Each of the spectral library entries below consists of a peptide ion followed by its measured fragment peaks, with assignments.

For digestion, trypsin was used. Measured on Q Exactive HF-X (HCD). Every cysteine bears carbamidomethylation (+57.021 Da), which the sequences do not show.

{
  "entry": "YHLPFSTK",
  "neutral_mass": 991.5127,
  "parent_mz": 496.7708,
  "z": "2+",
  "mz_values": [101.073,104.054,110.073,115.088,120.083,129.104,130.088,132.067,136.078,138.068,143.120,147.115,159.094,166.063,169.099,169.135,173.131,175.123,181.063,183.151,187.146,197.131,198.090,200.142,201.125,211.147,215.105,215.142,217.137,223.158,225.102,226.085,228.116,230.152,233.118,237.127,243.104,245.132,248.164,249.127,251.153,268.169,273.138,277.122,282.150,283.148,284.107,294.186,301.133,312.195,314.153,316.649,317.186,332.165,333.177,335.196,343.238,344.128,351.206,358.219,361.155,376.203,388.167,389.150,396.211,397.209,406.231,414.219,415.239,433.214,434.228,440.293,445.249,451.219,453.233,479.254,482.267,487.765,491.199,528.291,535.234,546.298,561.309,564.307,579.321,587.365,620.312,656.383,658.348,674.397,692.406,717.385,727.368,733.399,750.429,761.429,791.434,828.421,829.468,834.442],
  "intensity_values": [25,16,152,13,161,151,124,32,248,13,13,203,13,162,41,15,21,25,17,17,26,17,22,21,19,25,20,24,30,99,22,31,62,23,26,24,23,39,78,34,156,38,199,20,18,19,251,26,999,38,14,25,13,45,20,139,64,36,13,17,42,16,15,53,28,18,14,402,426,28,32,298,23,17,12,50,53,78,28,24,62,16,59,20,647,36,43,15,17,76,503,27,12,45,28,21,16,16,31,18],
  "ion": ["","","imm(H)","","imm(F)","y1-H2O+","y1-NH3+","","imm(Y)","","","y1+","","","","","","","","internal LP-CO","","","","","","internal LP","","","internal PF-CO","internal HL-CO","","","","y2-H2O+","","","","internal PF","y2+","","internal HL","","a2+","","","","","","b2+","","internal PFS-H2O","","y3-H2O+","internal PFS","","y3+","","","","internal LPF","","","","","b3-H2O+","","y7-H2O++","b3+","y7++","internal PFST","","","internal LPFS","","","","y4+","prec-H2O++","","","","","y5-H2O+","","y5+","","","","b5+","y6-H2O+","y6+","","b6-H2O+","","","","","b7-H2O+","y7+",""]
}
Match confidence: confident

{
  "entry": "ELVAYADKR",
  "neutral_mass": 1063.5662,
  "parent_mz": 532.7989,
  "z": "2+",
  "mz_values": [102.057,110.073,115.088,129.068,129.104,130.088,136.078,141.068,141.104,143.084,143.120,147.115,157.136,158.095,169.100,169.136,171.115,173.131,175.090,175.121,185.130,185.167,186.090,186.127,197.131,201.126,207.115,213.163,214.122,215.142,225.126,235.111,240.138,243.137,245.080,247.086,268.169,271.181,276.149,283.144,288.207,290.150,294.159,296.202,303.218,310.143,310.180,311.139,324.196,326.678,328.162,339.171,342.208,358.167,362.197,382.212,389.198,395.233,399.240,411.733,413.245,417.185,417.249,427.235,431.197,434.217,462.246,468.275,482.196,489.285,497.240,505.296,514.271,515.262,516.258,523.795,540.273,576.271,597.228,619.315,637.327,652.349,677.320,684.259,706.361,723.388,736.399,796.362,797.346,822.458,836.418,850.443,862.388,863.415,879.392,896.416,921.479,935.481,950.434,964.471],
  "intensity_values": [55,98,187,36,314,128,220,44,165,291,94,172,89,62,268,202,103,103,122,537,39,93,169,55,298,61,62,50,70,924,181,54,60,765,96,75,110,105,89,37,573,91,45,97,890,41,77,46,290,138,126,37,148,38,200,66,43,102,53,251,54,46,233,43,62,133,57,43,69,296,170,119,52,140,37,236,38,40,36,41,495,562,87,192,37,999,95,45,357,553,52,75,46,43,63,185,97,37,93,76],
  "ion": ["a1+","","","","","","imm(Y)","","","","internal VA-CO","","","y1-NH3+","","","internal VA","","","y1+","","internal LV-CO","","","","","internal AY-CO","internal LV","","a2+","b2-H2O+","internal AY","","b2+","","","","","","","","","","","y2+","","","","b3-H2O+","y5++","","","b3+","","y6++","","","b4-H2O+","","y7++","b4+","","","","","","","y8++","","y4+","","","","","","prec-H2O++","","","","","","y5+","","","y6-NH3+","y6+","","","","y7+","","","","","","","","","",""]
}
Match confidence: confident

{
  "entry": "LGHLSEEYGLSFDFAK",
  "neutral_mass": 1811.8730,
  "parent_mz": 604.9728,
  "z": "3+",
  "mz_values": [102.057,104.055,107.384,110.073,120.083,129.104,130.088,131.119,133.045,136.078,141.104,143.120,147.115,157.136,169.099,171.115,172.118,173.132,175.122,183.116,185.131,185.167,199.183,201.126,204.137,207.116,213.162,217.088,217.140,218.155,227.179,228.137,232.114,243.136,245.135,260.110,261.159,263.106,274.125,279.138,299.175,308.175,314.157,317.132,318.185,319.165,350.139,359.219,365.224,372.192,377.170,390.203,405.167,413.227,421.263,434.189,436.208,447.230,464.203,474.740,480.250,483.746,490.771,503.289,540.293,545.281,577.284,627.323,637.340,650.360,653.297,678.334,683.344,687.332,689.383,694.359,706.329,707.381,708.393,714.355,736.863,738.386,748.377,766.383,779.377,793.409,795.429,796.432,806.451,827.441,884.464,909.513,929.438,948.474,949.456,966.483,980.552,986.469,993.506,1079.568],
  "intensity_values": [33,119,27,44,64,61,24,14,169,249,13,63,59,22,13,20,190,15,13,15,17,30,109,29,60,24,36,15,999,30,77,33,168,16,222,66,136,13,40,101,36,51,88,38,19,26,40,14,51,32,18,104,202,27,27,18,17,13,27,39,44,78,16,93,17,18,16,58,30,64,14,14,15,31,15,15,19,561,22,184,24,19,21,81,13,29,20,35,292,35,85,14,15,23,44,672,21,73,15,63],
  "ion": ["imm(E)","","","imm(H)","imm(F)","y1-H2O+","y1-NH3+","","","imm(Y)","","a2+","y1+","","","b2+","","","","y3++","","","","y2-NH3+","","","","","","y2+","","","y4-NH3++","","","","","","","","","b3+","","","","","internal EYG","","y3+","","","","","","b4+","","","","","","y4+","","","","","","","y5+","b6+","","","","","","","","","","","y6+","","a7+","b7-H2O+","b7+","","","","","","y7+","y8+","","b8+","","","","","b9+","",""]
}
Match confidence: confident

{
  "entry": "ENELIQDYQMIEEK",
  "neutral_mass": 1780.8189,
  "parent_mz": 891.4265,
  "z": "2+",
  "mz_values": [101.073,102.057,110.073,120.083,129.104,130.088,136.077,147.115,171.152,181.063,187.146,197.131,199.074,199.147,199.183,209.058,215.142,216.101,226.085,227.068,227.179,242.154,243.137,244.096,258.148,262.090,276.160,300.950,327.134,338.103,355.129,356.125,356.222,357.182,373.141,383.245,387.193,405.204,407.154,414.279,422.210,423.192,427.259,440.220,441.203,450.204,451.187,458.234,468.215,469.203,470.273,480.196,486.226,505.271,518.194,518.287,532.331,535.219,538.200,554.290,570.264,581.301,582.291,599.315,649.337,651.289,666.262,700.412,701.301,724.842,732.396,760.357,777.398,779.352,780.340,813.495,866.464,874.419,875.494,904.442,915.435,940.457,977.512,983.609,1033.499,1055.486,1071.541,1075.601,1112.611,1134.543,1165.537,1166.523,1172.586,1183.546,1191.562,1256.535,1296.632,1304.634,1409.709,1538.763],
  "intensity_values": [59,197,102,153,119,86,168,224,260,53,50,59,76,235,184,79,135,71,421,61,128,59,234,538,134,65,204,74,180,294,890,95,77,233,999,71,295,321,92,81,99,125,70,162,171,51,165,97,573,165,65,61,504,53,81,254,54,60,64,71,67,110,72,109,265,68,62,61,73,69,58,54,136,97,58,54,74,60,87,75,108,290,77,61,58,514,81,64,52,57,121,366,60,959,222,57,619,64,157,60],
  "ion": ["imm(Q)","a1+","","","y1-H2O+","y1-NH3+","imm(Y)","y1+","","","","","","","internal LI-CO","","internal EL-CO","a2+","b2-H2O+","b2-NH3+","internal LI","internal IQ","internal EL","b2+","y2-H2O+","","y2+","","","","b3-H2O+","","internal ELI","internal NEL","b3+","","y3-H2O+","y3+","","","","","","","","","","a4+","b4-H2O+","b4-NH3+","","","b4+","","","y4+","","internal QDYQ","internal DYQM","","","b5-H2O+","b5-NH3+","b5+","y5+","","","","","","","","y6+","","","","","","","","","y7+","","","","y8+","","","","","y9-H2O+","y9-NH3+","","y9+","","","y10+","","y11+","y12+"]
}
Match confidence: confident

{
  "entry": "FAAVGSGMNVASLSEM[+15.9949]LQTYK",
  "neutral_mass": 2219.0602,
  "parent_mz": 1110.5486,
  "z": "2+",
  "mz_values": [120.083,129.104,130.088,136.077,143.120,147.115,191.120,219.116,228.137,242.153,245.132,276.136,290.154,299.175,300.955,310.180,318.185,332.165,344.202,347.175,361.228,389.226,401.224,411.229,416.198,418.252,427.238,434.206,446.250,447.168,473.216,488.254,505.276,515.268,521.281,522.268,528.225,529.213,533.285,539.290,546.240,572.287,590.302,599.268,600.257,617.278,628.301,645.326,652.378,703.330,716.348,721.338,735.413,787.388,799.407,800.379,817.382,818.369,835.386,864.458,888.440,889.427,906.451,916.449,917.435,928.458,929.449,934.458,951.491,965.980,987.489,988.459,1005.500,1015.489,1057.551,1064.574,1092.538,1093.515,1101.532,1128.576,1151.608,1215.608,1222.648,1268.638,1286.647,1321.708,1322.690,1340.714,1385.712,1435.765,1499.761,1501.744,1623.811,1624.836,1630.803,1687.835,1767.883,1774.873,1831.891,1833.849],
  "intensity_values": [167,55,55,48,97,125,108,488,39,52,65,49,999,41,36,146,42,45,47,101,271,127,52,290,77,55,39,67,55,36,48,44,35,60,39,67,36,108,38,165,158,87,60,37,57,85,37,75,119,69,78,81,47,54,107,49,50,66,111,46,39,42,42,99,83,104,47,178,144,39,37,36,59,389,46,50,37,36,36,166,145,402,226,48,604,51,35,39,128,79,178,39,37,45,43,78,69,46,127,61],
  "ion": ["imm(F)","y1-H2O+","y1-NH3+","imm(Y)","","y1+","a2+","b2+","internal AVG","internal LQ","","","b3+","internal AAVG","","y2+","","","","","a4+","b4+","","y3+","internal MNVA","a5+","","","b5+","","","","","b6-H2O+","y4-H2O+","y4-NH3+","","","","y4+","","b7-H2O+","b7+","","","","","","y5+","b8-H2O+","","b8+","y6-CH4SO+","","y6+","","b9-H2O+","","b9+","y7-CH4SO+","","","","y17++","b10-NH3+","y7+","","b10+","y8-CH4SO+","y18++","b11-H2O+","","b11+","y8+","","y9-CH4SO+","b12+","","","y9+","y10-CH4SO+","y10+","y11-CH4SO+","y11-H2O+","y11+","","","","y12+","y13-CH4SO+","y13+","","","","y14+","y15+","y17-CH4SO+","y16+","y17+",""]
}
Match confidence: confident